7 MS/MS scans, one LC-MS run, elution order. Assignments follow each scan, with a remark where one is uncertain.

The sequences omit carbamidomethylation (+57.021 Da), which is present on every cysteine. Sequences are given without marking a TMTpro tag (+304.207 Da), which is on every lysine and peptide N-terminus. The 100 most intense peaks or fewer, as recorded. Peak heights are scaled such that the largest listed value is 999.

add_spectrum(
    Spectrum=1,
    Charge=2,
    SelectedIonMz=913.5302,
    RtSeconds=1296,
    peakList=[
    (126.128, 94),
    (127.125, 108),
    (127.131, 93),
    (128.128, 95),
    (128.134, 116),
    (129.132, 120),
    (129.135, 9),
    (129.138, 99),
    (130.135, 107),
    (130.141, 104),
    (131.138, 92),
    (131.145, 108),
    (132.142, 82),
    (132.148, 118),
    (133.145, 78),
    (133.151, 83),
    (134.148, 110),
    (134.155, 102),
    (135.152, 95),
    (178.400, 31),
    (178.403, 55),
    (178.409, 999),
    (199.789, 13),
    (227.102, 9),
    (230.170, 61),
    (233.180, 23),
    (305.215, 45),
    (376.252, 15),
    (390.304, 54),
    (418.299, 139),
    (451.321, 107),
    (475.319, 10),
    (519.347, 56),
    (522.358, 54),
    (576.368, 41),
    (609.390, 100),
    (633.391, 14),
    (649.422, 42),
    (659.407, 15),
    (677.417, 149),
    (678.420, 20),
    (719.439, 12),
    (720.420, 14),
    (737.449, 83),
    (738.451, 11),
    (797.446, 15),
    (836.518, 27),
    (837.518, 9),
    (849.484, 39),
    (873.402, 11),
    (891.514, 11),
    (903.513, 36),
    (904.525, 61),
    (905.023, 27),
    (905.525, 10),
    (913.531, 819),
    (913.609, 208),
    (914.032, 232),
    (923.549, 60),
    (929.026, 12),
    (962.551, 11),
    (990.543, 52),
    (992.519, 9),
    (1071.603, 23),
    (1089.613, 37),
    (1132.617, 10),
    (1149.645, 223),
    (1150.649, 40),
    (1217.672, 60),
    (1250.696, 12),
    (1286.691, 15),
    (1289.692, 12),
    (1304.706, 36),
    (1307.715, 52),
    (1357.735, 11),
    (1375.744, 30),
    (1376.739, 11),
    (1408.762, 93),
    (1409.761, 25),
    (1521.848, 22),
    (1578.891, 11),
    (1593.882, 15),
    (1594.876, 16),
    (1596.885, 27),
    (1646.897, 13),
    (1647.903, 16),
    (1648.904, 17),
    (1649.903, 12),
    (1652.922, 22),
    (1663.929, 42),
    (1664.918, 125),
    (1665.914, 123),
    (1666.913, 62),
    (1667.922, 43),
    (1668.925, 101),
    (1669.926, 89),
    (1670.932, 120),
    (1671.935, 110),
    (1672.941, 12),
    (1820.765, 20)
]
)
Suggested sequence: LTGTPESVQSAK (prob. 0.99)
Share of listed intensity explained: 65%
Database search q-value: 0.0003
Protein's organism: Homo sapiens
Cleavage: one end was not made by the enzyme
Fragment annotation: 451.32 y1; 522.36 y2; 609.39 y3; 737.45 y4; 836.52 y5; 923.55 y6; 1149.65 y8; 1250.70 y9; 1307.72 y10; 1408.76 y11; 418.30 b1; 519.35 b2; 576.37 b3; 677.42 b4; 903.51 b6; 990.54 b7; 1089.61 b8; 1217.67 b9; 1304.71 b10; 1375.74 b11; 719.44 y4-H2O; 720.42 y4-NH3; 1132.62 y8-NH3; 659.41 b4-H2O; 1071.60 b8-H2O; 1286.69 b10-H2O; 1357.74 b11-H2O; 390.30 a1; 649.42 a4; 962.55 a7; 904.53 prec-H2O²⁺; 913.53 prec²⁺; 227.10 internal PE; 305.22 tag ion; 126.13 tag reporter; 127.13 tag reporter; 127.13 tag reporter; 128.13 tag reporter; 128.13 tag reporter; 129.13 tag reporter; 129.14 tag reporter; 129.14 tag reporter; 130.14 tag reporter; 130.14 tag reporter; 131.14 tag reporter; 131.15 tag reporter; 132.14 tag reporter; 132.15 tag reporter; 133.15 tag reporter; 133.15 tag reporter; 134.15 tag reporter; 134.16 tag reporter; 135.15 tag reporter; 678.42 b4 13C; 738.45 y4 13C; 837.52 y5 13C; 905.02 prec-H2O²⁺ 13C; 905.53 prec-H2O²⁺ 13C2; 914.03 prec²⁺ 13C; 1150.65 y8 13C; 1376.74 b11 13C; 1409.76 y11 13C

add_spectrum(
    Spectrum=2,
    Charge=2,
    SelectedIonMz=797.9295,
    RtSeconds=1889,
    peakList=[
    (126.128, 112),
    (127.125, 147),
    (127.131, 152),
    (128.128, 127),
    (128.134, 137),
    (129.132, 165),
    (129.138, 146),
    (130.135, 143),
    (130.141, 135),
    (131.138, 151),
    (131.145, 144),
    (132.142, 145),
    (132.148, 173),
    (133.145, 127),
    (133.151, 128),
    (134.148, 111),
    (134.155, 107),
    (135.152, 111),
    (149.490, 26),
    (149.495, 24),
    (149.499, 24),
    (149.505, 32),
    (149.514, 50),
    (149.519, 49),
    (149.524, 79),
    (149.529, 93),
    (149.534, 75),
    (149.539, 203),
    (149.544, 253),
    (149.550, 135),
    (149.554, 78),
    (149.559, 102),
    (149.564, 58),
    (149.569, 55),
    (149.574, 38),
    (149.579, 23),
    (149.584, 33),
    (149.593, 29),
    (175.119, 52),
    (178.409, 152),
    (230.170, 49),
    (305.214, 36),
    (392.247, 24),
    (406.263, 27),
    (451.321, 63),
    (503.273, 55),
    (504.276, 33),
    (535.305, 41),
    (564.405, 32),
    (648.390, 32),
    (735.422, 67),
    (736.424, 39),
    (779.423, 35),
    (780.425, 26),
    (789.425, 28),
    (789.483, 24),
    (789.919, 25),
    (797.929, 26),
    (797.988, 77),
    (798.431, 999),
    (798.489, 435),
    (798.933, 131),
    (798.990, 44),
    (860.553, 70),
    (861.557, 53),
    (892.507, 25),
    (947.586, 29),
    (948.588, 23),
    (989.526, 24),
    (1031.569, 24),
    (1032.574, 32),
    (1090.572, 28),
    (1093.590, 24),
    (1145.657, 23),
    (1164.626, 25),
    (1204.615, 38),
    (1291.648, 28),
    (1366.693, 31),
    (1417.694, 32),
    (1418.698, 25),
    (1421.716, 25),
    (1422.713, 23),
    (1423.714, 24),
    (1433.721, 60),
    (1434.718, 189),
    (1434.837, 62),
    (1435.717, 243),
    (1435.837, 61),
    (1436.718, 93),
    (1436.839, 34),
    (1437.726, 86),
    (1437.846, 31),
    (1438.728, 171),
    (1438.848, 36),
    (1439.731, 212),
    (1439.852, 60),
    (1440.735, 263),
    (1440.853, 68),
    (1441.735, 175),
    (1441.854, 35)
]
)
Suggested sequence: SNTTAIAEAWAR (prob. 0.80)
Fragment annotation: 175.12 y1; 503.27 y4; 392.25 b1; 779.42 b5; 892.51 b6; 797.93 prec²⁺; 305.21 tag ion; 126.13 tag reporter; 127.13 tag reporter; 127.13 tag reporter; 128.13 tag reporter; 128.13 tag reporter; 129.13 tag reporter; 129.14 tag reporter; 130.14 tag reporter; 130.14 tag reporter; 131.14 tag reporter; 131.15 tag reporter; 132.14 tag reporter; 132.15 tag reporter; 133.15 tag reporter; 133.15 tag reporter; 134.15 tag reporter; 134.16 tag reporter; 135.15 tag reporter; 504.28 y4 13C; 780.43 b5 13C

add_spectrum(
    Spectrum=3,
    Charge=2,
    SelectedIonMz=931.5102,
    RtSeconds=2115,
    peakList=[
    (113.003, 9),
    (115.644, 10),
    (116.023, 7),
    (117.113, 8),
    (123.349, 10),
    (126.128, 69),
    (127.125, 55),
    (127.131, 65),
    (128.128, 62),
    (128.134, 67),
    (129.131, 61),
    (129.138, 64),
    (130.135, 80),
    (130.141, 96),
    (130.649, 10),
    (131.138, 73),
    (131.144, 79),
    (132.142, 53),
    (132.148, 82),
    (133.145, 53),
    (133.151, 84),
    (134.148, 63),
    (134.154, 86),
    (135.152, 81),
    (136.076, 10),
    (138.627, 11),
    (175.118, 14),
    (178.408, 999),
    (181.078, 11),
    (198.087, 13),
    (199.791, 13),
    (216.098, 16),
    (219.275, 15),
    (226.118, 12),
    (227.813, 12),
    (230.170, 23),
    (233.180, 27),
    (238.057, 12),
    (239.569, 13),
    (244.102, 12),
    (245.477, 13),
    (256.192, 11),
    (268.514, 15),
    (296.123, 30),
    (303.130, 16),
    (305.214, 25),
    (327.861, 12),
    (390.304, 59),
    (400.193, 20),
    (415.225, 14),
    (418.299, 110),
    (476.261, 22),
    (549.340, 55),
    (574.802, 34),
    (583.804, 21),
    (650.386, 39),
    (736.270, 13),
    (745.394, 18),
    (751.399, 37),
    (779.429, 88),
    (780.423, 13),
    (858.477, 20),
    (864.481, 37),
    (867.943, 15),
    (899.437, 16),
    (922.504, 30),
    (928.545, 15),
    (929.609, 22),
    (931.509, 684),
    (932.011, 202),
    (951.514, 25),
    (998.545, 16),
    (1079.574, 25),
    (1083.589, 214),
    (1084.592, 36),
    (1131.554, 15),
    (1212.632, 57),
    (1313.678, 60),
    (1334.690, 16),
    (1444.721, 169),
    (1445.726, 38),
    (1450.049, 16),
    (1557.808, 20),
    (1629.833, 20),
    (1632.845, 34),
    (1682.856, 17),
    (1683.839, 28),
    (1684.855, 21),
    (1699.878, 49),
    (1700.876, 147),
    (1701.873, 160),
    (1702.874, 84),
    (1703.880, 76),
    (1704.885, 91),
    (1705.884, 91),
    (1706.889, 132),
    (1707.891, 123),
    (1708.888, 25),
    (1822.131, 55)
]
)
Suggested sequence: IMTEPQITQVNQR (prob. 0.99)
Share of listed intensity explained: 53%
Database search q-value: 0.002
Protein's organism: Homo sapiens
Cleavage: one end was not made by the enzyme
Fragment annotation: 175.12 y1; 745.39 y6; 858.48 y7; 1083.59 y9; 1212.63 y10; 1313.68 y11; 1444.72 y12; 418.30 b1; 549.34 b2; 650.39 b3; 779.43 b4; 400.19 y3-NH3; 390.30 a1; 922.50 prec-H2O²⁺; 931.51 prec²⁺; 305.21 tag ion; 126.13 tag reporter; 127.13 tag reporter; 127.13 tag reporter; 128.13 tag reporter; 128.13 tag reporter; 129.13 tag reporter; 129.14 tag reporter; 130.14 tag reporter; 130.14 tag reporter; 131.14 tag reporter; 131.14 tag reporter; 132.14 tag reporter; 132.15 tag reporter; 133.15 tag reporter; 133.15 tag reporter; 134.15 tag reporter; 134.15 tag reporter; 135.15 tag reporter; 932.01 prec²⁺ 13C; 1084.59 y9 13C; 1445.73 y12 13C

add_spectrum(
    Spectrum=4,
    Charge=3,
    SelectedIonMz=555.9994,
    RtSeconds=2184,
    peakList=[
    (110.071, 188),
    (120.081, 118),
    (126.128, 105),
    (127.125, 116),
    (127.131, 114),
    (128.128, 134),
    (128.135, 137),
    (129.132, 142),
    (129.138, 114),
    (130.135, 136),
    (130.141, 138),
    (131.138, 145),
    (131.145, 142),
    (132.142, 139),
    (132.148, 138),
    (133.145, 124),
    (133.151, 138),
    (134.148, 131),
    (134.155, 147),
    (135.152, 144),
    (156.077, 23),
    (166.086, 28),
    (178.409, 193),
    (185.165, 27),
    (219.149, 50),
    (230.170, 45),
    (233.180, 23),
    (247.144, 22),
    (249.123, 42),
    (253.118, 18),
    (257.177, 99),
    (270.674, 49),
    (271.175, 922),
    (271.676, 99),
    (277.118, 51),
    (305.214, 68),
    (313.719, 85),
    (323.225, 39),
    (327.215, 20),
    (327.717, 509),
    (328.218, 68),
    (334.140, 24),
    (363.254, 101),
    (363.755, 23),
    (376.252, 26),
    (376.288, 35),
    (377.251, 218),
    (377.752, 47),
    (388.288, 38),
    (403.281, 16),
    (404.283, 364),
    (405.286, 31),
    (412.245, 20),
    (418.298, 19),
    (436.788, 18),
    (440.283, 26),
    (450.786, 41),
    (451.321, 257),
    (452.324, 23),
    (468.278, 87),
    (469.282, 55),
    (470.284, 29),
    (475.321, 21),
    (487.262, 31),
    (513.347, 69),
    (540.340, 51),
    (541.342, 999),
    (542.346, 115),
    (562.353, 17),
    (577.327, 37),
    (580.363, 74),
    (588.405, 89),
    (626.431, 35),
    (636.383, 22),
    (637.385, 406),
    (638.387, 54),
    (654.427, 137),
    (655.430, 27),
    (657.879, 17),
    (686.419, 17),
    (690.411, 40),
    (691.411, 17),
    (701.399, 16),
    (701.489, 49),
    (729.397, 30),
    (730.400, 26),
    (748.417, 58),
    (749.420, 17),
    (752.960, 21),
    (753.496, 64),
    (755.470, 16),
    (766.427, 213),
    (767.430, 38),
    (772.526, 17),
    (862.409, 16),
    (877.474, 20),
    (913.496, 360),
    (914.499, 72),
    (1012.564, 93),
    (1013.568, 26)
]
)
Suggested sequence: VHIVFEGEK (prob. 0.99)
Share of listed intensity explained: 84%
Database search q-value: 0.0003
Protein's organism: Homo sapiens
Cleavage: one end was not made by the enzyme
Fragment annotation: 451.32 y1; 580.36 y2; 637.39 y3; 766.43 y4; 913.50 y5; 1012.56 y6; 404.28 b1; 541.34 b2; 271.18 b2²⁺; 654.43 b3; 327.72 b3²⁺; 753.50 b4; 377.25 b4²⁺; 450.79 b5²⁺; 562.35 y2-H2O; 748.42 y4-H2O; 376.29 a1; 513.35 a2; 626.43 a3; 219.15 internal VF-CO; 247.14 internal VF; 249.12 internal FE-CO; 277.12 internal FE; 334.14 internal FEG; 110.07 imm(H); 120.08 imm(F); 305.21 tag ion; 126.13 tag reporter; 127.13 tag reporter; 127.13 tag reporter; 128.13 tag reporter; 128.14 tag reporter; 129.13 tag reporter; 129.14 tag reporter; 130.14 tag reporter; 130.14 tag reporter; 131.14 tag reporter; 131.15 tag reporter; 132.14 tag reporter; 132.15 tag reporter; 133.15 tag reporter; 133.15 tag reporter; 134.15 tag reporter; 134.16 tag reporter; 135.15 tag reporter; 271.68 b2²⁺ 13C; 328.22 b3²⁺ 13C; 377.75 b4²⁺ 13C; 405.29 b1 13C; 452.32 y1 13C; 542.35 b2 13C; 638.39 y3 13C; 655.43 b3 13C; 749.42 y4-H2O 13C; 767.43 y4 13C; 914.50 y5 13C; 1013.57 y6 13C

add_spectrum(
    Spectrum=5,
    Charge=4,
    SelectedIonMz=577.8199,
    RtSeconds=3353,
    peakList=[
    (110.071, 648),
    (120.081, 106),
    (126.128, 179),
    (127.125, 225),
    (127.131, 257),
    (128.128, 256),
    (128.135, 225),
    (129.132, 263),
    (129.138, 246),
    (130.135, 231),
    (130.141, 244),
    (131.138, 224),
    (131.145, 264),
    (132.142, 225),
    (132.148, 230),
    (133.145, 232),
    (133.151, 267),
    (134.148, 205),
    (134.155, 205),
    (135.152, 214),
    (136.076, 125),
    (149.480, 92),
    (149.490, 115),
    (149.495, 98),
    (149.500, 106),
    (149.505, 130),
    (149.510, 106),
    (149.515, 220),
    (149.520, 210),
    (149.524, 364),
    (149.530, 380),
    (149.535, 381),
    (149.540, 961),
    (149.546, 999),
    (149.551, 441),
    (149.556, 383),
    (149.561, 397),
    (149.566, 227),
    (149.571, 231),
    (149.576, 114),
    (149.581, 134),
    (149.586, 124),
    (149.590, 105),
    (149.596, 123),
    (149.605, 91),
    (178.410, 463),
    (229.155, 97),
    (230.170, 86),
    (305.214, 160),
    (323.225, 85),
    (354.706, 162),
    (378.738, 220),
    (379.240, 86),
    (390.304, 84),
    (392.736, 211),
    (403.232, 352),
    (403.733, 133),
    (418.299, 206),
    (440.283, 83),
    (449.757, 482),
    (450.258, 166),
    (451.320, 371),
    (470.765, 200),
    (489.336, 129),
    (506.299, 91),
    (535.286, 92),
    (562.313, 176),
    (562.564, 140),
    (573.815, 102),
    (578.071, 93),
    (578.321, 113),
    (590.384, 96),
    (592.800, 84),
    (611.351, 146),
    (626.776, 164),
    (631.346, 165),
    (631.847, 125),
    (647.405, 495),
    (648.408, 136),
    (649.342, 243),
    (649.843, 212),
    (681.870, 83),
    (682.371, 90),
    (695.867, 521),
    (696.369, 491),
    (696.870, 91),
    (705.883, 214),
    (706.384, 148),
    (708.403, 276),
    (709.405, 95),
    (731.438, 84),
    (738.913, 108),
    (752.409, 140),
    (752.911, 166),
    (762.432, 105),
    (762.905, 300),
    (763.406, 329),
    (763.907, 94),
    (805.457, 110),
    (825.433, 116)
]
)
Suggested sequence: IATGHNIIDELPPCK + a sodium ion in place of a proton (+21.982 Da) (site open) (prob. 0.90)
Protein's organism: Homo sapiens
Fragment annotation: 451.32 y1; 611.35 y2; 708.40 y3; 354.71 y3²⁺; 805.46 y4; 403.23 y4²⁺; 535.29 y6²⁺; 592.80 y7²⁺; 649.34 y8²⁺; 705.88 y9²⁺; 762.91 y10²⁺; 418.30 b1; 489.34 b2; 590.38 b3; 647.41 b4; 392.74 b5²⁺; 449.76 b6²⁺; 506.30 b7²⁺; 695.87 b10²⁺; 752.41 b11²⁺; 390.30 a1; 110.07 imm(H); 305.21 tag ion; 126.13 tag reporter; 127.13 tag reporter; 127.13 tag reporter; 128.13 tag reporter; 128.14 tag reporter; 129.13 tag reporter; 129.14 tag reporter; 130.14 tag reporter; 130.14 tag reporter; 131.14 tag reporter; 131.15 tag reporter; 132.14 tag reporter; 132.15 tag reporter; 133.15 tag reporter; 133.15 tag reporter; 134.15 tag reporter; 134.16 tag reporter; 135.15 tag reporter; 403.73 y4²⁺ 13C; 450.26 b6²⁺ 13C; 648.41 b4 13C; 649.84 y8²⁺ 13C; 696.37 b10²⁺ 13C; 696.87 b10²⁺ 13C2; 706.38 y9²⁺ 13C; 709.41 y3 13C; 752.91 b11²⁺ 13C; 763.41 y10²⁺ 13C; 763.91 y10²⁺ 13C2

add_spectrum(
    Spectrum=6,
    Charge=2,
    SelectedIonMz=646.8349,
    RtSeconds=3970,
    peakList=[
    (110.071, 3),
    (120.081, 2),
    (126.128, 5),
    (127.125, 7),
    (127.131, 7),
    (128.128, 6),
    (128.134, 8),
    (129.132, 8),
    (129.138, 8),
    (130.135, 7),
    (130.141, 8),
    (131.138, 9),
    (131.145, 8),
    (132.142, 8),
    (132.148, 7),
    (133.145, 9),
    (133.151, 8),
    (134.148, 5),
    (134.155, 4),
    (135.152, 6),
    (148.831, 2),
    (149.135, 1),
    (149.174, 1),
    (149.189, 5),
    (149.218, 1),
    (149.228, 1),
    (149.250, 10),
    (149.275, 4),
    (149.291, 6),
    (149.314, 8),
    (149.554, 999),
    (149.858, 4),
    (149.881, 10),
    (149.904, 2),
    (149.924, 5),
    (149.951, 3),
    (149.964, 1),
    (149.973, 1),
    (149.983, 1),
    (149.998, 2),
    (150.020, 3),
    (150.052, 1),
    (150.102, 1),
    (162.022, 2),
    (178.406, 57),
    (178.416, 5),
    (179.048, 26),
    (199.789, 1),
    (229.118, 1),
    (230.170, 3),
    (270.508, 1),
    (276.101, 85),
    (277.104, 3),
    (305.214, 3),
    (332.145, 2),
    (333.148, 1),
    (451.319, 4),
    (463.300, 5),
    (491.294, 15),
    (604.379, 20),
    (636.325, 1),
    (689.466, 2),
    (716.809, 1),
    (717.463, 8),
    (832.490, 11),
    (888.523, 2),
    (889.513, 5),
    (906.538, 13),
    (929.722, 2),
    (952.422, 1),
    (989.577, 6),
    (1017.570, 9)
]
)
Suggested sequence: WLLDGQPC (prob. 0.90)
Share of listed intensity explained: 22%
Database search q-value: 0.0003
Protein's organism: Homo sapiens
Cleavage: one end was not made by the enzyme
Fragment annotation: 179.05 y1; 276.10 y2; 491.29 b1; 604.38 b2; 717.46 b3; 832.49 b4; 889.51 b5; 1017.57 b6; 463.30 a1; 689.47 a3; 989.58 a6; 305.21 tag ion; 126.13 tag reporter; 127.13 tag reporter; 127.13 tag reporter; 128.13 tag reporter; 128.13 tag reporter; 129.13 tag reporter; 129.14 tag reporter; 130.14 tag reporter; 130.14 tag reporter; 131.14 tag reporter; 131.15 tag reporter; 132.14 tag reporter; 132.15 tag reporter; 133.15 tag reporter; 133.15 tag reporter; 134.15 tag reporter; 134.16 tag reporter; 135.15 tag reporter; 277.10 y2 13C

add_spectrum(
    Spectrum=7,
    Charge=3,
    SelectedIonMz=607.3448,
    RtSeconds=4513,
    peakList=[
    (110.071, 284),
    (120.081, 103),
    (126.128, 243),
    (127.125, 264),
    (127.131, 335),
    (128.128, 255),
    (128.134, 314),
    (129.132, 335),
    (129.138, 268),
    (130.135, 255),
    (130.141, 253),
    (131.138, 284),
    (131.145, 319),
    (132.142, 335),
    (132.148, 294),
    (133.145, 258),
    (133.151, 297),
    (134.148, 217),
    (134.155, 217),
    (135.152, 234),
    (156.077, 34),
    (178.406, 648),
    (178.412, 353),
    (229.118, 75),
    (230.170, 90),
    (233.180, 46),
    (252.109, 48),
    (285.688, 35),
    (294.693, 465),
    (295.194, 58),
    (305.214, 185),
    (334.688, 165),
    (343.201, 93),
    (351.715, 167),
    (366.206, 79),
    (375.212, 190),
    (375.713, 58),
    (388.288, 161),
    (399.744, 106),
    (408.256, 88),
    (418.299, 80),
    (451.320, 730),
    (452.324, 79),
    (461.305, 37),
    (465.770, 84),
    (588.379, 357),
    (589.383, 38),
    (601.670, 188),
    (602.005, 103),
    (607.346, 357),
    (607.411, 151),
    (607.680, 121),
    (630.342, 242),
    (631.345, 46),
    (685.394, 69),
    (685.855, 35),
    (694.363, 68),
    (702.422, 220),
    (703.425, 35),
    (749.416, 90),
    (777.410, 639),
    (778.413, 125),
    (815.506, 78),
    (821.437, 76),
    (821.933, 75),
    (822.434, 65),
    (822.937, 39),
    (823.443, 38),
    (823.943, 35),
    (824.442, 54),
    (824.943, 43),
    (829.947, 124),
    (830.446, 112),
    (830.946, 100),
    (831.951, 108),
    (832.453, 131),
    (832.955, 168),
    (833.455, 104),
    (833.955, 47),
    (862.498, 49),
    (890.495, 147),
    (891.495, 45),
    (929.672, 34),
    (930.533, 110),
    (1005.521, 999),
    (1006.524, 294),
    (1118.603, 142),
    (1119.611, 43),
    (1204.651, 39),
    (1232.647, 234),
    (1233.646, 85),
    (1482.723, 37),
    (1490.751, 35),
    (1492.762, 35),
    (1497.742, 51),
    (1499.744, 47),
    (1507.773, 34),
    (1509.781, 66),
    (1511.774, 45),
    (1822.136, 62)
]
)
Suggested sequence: LD(-18.01)DFLDLNHK (prob. 0.45); alternatively LDD(-18.01)FLDLNHK (prob. 0.45)
Too few site-determining ions to place the modification firmly.
Protein's organism: Homo sapiens
Fragment annotation (best match): 451.32 y1; 588.38 y2; 294.69 y2²⁺; 702.42 y3; 351.72 y3²⁺; 815.51 y4; 408.26 y4²⁺; 930.53 y5; 465.77 y5²⁺; 418.30 b1; 630.34 b3; 777.41 b4; 890.50 b5; 1005.52 b6; 1118.60 b7; 1232.65 b8; 685.39 y3-NH3; 343.20 y3-NH3²⁺; 399.74 y4-NH3²⁺; 749.42 a4; 862.50 a5; 1204.65 a8; 601.67 prec-NH3³⁺; 607.35 prec³⁺; 229.12 internal LD; 252.11 internal NH; 110.07 imm(H); 120.08 imm(F); 305.21 tag ion; 126.13 tag reporter; 127.13 tag reporter; 127.13 tag reporter; 128.13 tag reporter; 128.13 tag reporter; 129.13 tag reporter; 129.14 tag reporter; 130.14 tag reporter; 130.14 tag reporter; 131.14 tag reporter; 131.15 tag reporter; 132.14 tag reporter; 132.15 tag reporter; 133.15 tag reporter; 133.15 tag reporter; 134.15 tag reporter; 134.16 tag reporter; 135.15 tag reporter; 295.19 y2²⁺ 13C; 452.32 y1 13C; 589.38 y2 13C; 602.01 prec-NH3³⁺ 13C; 607.68 prec³⁺ 13C; 631.35 b3 13C; 703.43 y3 13C; 778.41 b4 13C; 891.50 b5 13C; 1006.52 b6 13C; 1119.61 b7 13C; 1233.65 b8 13C

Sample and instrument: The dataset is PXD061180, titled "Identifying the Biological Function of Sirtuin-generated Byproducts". Sample species: Homo sapiens. Recorded for this sample: strain: HCT116; material: cell lysate; extract: soluble fraction after 48-58 °C heat gradient; multiplexed treatments: water control, O-acetyl-ADP-ribose, ADP-ribose, nicotinamide, NAD, AMP (1 mM each). Cleavage enzyme: trypsin. Fragmentation was carried out by HCD, with Orbitrap Fusion Lumos as the instrument.